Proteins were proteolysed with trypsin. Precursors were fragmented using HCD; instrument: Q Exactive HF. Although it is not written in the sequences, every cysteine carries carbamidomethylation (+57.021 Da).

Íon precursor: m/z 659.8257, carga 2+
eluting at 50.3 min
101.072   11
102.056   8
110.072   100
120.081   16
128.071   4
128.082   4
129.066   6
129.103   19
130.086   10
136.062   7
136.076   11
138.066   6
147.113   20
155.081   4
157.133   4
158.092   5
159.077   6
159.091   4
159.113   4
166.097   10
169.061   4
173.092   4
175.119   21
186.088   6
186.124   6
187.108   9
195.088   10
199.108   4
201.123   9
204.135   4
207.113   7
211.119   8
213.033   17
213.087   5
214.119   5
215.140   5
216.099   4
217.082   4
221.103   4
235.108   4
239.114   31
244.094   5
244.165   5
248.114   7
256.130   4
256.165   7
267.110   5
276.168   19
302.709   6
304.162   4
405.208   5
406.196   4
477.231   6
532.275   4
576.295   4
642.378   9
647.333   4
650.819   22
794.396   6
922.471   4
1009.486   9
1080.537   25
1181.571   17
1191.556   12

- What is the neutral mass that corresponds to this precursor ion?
  In daltons, 1317.637, from (m/z − 1.00728) × 2.

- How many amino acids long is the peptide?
  A total of 11 residues.

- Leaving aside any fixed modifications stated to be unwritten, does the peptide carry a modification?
  Nope.

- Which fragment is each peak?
    175.119 y1 +R
  276.168 y2 +T
  405.208 y3 +E
  647.333 y5 +LE
  794.396 y6 +F
  922.471 y7 +Q
  1009.486 y8 +S
  1080.537 y9 +A
  1181.571 y10 +T
  239.114 b2 +HT
  158.092 y1-NH3
  221.103 b2-H2O
  211.119 a2
  650.819 precursor-H2O²⁺
  155.081 TA-H2O internal
  159.077 AS internal
  173.092 TA internal
  216.099 SQ internal
  101.072 imm. Q
  102.056 imm. E
  110.072 imm. H
  120.081 imm. F

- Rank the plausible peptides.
    HTASQFLEETR, 0.99

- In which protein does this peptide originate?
  PERMeable eggshell (perm-5, Q18867, Caenorhabditis elegans), residues 40 to 50.

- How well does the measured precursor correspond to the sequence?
  m/z calculated: 659.8229. Resulting error: +4.2 ppm.